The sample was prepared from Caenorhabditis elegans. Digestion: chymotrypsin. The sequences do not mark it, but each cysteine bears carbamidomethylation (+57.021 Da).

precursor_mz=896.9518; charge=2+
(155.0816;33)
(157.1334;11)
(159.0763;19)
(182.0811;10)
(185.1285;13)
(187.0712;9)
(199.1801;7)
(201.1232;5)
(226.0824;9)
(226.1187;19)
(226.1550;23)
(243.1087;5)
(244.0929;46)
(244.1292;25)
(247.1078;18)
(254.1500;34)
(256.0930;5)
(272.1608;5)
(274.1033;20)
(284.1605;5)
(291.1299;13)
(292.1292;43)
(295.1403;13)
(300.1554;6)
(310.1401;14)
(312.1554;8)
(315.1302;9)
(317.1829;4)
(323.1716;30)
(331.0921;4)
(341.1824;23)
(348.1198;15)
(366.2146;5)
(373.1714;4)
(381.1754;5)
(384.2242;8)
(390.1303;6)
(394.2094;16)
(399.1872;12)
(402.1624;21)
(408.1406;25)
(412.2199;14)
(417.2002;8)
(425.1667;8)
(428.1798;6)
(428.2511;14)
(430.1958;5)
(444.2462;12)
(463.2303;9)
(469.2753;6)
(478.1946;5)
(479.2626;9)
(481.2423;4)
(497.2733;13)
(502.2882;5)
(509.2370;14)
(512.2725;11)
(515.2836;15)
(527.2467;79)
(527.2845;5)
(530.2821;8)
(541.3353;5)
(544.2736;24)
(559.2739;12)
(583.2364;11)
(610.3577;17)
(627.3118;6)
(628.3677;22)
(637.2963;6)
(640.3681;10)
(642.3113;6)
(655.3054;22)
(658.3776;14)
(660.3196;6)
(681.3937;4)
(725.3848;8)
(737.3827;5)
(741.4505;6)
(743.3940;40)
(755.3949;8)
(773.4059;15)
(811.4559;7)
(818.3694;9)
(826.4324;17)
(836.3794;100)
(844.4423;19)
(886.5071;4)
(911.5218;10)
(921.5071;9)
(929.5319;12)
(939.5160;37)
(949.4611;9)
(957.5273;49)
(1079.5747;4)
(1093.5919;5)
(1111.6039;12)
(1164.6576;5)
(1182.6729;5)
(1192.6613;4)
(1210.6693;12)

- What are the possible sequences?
  ALDKSLDTLPGVSADQY
Probability correct: 0.99

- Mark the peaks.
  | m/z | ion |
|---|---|
| 836.3794 | y8 |
| 527.2467 | internal PGVSAD |
| 957.5273 | b9 |
| 292.1292 | y2-H2O |
| 743.3940 | b7 |
| 939.5160 | b9-H2O |
| 254.1500 | internal PGV |
| 408.1406 | y3-NH3 |
| 244.1292 | internal GVS |
| 341.1824 | internal PGVS |
| 628.3677 | b6 |
| 402.1624 | internal SADQ |
| 274.1033 | internal SAD |
| 844.4423 | b8 |
| 226.1187 | internal GVS-H2O |
| 610.3577 | b6-H2O |
| 826.4324 | b8-H2O |
| 515.2836 | b5 |
| 428.2511 | b4 |
| 412.2199 | internal PGVSA |
| 310.1401 | y2 |
| 185.1285 | b2 |
| 497.2733 | b5-H2O |
| 929.5319 | a9 |
| 1210.6693 | b12 |
| 444.2462 | internal LDKS |
| 1111.6039 | b11 |
| 157.1334 | a2 |
| 583.2364 | y5 |
| 182.0811 | y1 |
| 949.4611 | y9 |
| 818.3694 | y8-H2O |
| 479.2626 | b9^2 |
| 315.1302 | internal ADQ |
| 725.3848 | b7-H2O |
| 425.1667 | y3 |
| 417.2002 | internal SLDT |
| 300.1554 | b3 |
| 1182.6729 | a12 |
| 1093.5919 | b11-H2O |
| 478.1946 | y4-H2O |
| 272.1608 | a3 |
| 256.0930 | internal SAD-H2O |
| 1192.6613 | b12-H2O |
| 373.1714 | internal VSAD |

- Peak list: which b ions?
  b2, b3, b4, b5, b6, b7, b8, b9, b11 and b12.

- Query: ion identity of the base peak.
  Assignment for m/z 836.3794: y8, i.e. the last 8 residues (PGVSADQY), charge 1+.

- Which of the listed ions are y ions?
  y1, y2, y3, y5, y8 and y9.

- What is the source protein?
  Nematode Specific Peptide family (nsph-4.2, G5ECF8), residues 222 to 238.